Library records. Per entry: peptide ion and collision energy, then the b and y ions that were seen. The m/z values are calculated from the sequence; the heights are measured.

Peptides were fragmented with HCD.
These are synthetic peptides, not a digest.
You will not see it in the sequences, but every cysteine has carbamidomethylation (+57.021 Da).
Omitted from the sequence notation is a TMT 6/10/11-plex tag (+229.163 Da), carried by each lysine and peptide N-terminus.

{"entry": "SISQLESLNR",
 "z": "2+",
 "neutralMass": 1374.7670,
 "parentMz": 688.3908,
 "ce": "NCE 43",
 "data": [[175.12, 83, "y1"], [289.16, 12, "y2"], [317.20, 76, "b1"], [402.25, 8, "y3"], [430.24, 2, "y7++"], [430.29, 41, "b2"], [489.28, 58, "y4"], [517.32, 32, "b3"], [618.32, 9, "y5"], [645.38, 100, "b4"], [731.40, 11, "y6"], [758.46, 36, "b5"], [887.50, 33, "b6"], [946.50, 32, "y8"], [974.54, 22, "b7"], [1059.58, 13, "y9"]]}

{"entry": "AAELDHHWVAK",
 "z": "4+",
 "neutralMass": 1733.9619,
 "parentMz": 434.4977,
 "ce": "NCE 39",
 "data": [[301.21, 23, "b1"], [372.24, 35, "b2"], [376.28, 46, "y1"], [397.20, 2, "b8+++"], [433.73, 10, "b6++"], [435.26, 4, "y5++"], [447.31, 100, "y2"], [501.29, 42, "b3"], [502.26, 17, "b7++"], [546.38, 25, "y3"], [595.30, 2, "b8++"], [614.37, 4, "b4"], [729.40, 52, "b5"], [732.46, 16, "y4"], [866.46, 30, "b6"]]}

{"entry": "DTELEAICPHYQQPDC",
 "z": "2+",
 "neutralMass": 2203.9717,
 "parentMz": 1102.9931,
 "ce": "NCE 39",
 "data": [[179.05, 16, "y1"], [294.08, 17, "y2"], [345.20, 29, "b1"], [391.13, 21, "y3"], [446.24, 11, "b2"], [575.29, 51, "b3"], [688.37, 35, "b4"], [698.34, 12, "b10++"], [779.87, 2, "b11++"], [817.41, 91, "b5"], [843.90, 4, "b12++"], [888.45, 100, "b6"], [907.93, 2, "b13++"], [1001.54, 40, "b7"], [1044.42, 1, "y8"], [1161.57, 23, "b8"]]}

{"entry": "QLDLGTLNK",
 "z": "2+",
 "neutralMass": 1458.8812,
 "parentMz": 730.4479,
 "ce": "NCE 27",
 "data": [[358.23, 57, "b1"], [376.28, 22, "y1"], [471.31, 27, "b2"], [490.32, 23, "y2"], [586.34, 100, "b3"], [603.40, 13, "y3"], [699.42, 31, "b4"], [704.45, 9, "y4"], [761.47, 26, "y5"], [857.49, 6, "b6"], [874.56, 45, "y6"], [970.58, 5, "b7"], [989.58, 10, "y7"], [1102.67, 15, "y8"]]}